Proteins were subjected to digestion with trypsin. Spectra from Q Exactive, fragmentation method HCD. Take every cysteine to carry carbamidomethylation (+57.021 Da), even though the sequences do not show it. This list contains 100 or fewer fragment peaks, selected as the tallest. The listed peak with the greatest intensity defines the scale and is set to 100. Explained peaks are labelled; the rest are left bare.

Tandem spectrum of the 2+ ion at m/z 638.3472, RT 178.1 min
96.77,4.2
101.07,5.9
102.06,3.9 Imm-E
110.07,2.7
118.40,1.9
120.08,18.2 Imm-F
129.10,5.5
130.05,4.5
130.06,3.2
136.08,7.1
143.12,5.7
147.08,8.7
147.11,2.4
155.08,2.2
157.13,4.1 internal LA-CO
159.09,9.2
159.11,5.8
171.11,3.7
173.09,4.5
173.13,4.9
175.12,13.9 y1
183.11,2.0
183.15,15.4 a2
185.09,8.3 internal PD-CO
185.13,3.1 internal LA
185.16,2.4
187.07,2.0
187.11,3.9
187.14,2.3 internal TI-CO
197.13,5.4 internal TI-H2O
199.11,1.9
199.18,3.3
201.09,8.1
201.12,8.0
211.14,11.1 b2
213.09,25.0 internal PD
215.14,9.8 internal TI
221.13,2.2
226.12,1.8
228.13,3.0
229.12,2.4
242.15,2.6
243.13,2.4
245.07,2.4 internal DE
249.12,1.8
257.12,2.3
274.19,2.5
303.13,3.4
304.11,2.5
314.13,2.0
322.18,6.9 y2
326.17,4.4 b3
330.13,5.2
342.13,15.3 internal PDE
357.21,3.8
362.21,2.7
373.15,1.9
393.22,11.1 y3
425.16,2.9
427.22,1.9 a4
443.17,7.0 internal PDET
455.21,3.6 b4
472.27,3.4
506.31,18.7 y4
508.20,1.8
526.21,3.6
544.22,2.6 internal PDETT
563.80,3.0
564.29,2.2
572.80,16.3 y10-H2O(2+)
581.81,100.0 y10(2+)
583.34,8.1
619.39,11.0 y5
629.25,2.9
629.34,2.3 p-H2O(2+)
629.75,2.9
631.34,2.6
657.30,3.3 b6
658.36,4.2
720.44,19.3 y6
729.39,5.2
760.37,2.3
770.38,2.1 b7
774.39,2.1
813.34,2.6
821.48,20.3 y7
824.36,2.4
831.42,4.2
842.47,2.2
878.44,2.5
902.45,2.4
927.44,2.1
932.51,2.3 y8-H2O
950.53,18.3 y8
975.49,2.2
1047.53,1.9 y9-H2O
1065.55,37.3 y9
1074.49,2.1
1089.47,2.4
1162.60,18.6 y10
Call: IPDETTILAFR
Probability correct: 99%
Alternative assignments: -
Chemical formula: C58H94N14O18; Error: -5.6 ppm; Intensity explained: 66%; Bond coverage: 10 of 10; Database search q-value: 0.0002; Order not fixed by the main ion series: none